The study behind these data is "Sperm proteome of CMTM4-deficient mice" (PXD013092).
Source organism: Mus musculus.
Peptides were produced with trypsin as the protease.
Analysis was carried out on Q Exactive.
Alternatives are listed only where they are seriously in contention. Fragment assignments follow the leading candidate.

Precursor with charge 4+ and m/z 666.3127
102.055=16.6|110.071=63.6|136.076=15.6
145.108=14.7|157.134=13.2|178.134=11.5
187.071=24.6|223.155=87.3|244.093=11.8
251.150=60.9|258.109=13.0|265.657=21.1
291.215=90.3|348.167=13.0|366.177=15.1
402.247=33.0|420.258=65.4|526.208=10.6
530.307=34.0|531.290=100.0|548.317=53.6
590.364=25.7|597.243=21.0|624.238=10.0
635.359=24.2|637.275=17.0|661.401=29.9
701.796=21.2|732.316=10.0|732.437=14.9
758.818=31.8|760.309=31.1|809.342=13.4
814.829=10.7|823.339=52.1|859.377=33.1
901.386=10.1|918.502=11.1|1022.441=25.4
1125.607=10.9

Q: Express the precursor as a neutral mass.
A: Neutral mass: 2661.222 Da; formula: (m/z − 1.00728) × 4.

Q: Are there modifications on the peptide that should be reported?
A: Yes. Present: carbamidomethylation on C4 and an iTRAQ 4-plex tag on K21.

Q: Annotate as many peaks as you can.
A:
- y1+ +K(itraq4), 291.215
- y2+ +E, 420.258
- y3+ +Q, 548.317
- y4+ +I, 661.401
- y5+ +A, 732.437
- y7+ +GE, 918.502
- b2+ +HI, 251.150
- b3+ +D, 366.177
- b4+ +C(cam), 526.208
- b5+ +A, 597.243
- b6+ +Y, 760.309
- b7+ +V, 859.377
- b8+ +Y, 1022.441
- b10++ +HN, 637.275
- b11++ +E, 701.796
- b12++ +N, 758.818
- b13++ +E, 823.339
- b15++ +VG, 901.386
- y2-H2O+, 402.247
- y3-H2O+, 530.307
- y3-NH3+, 531.290
- y3-H2O++, 265.657
- b3-H2O+, 348.167
- b13-NH3++, 814.829
- a2+, 223.155
- a6+, 732.316
- int. GE, 187.071
- int. NE, 244.093
- int. QE, 258.109
- imm. E, 102.055
- imm. H, 110.071
- imm. Y, 136.076
- intact tag, 145.108

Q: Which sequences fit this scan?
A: HIDC(cam)AYVYHNENEVGEAIQEK(itraq4) (confident)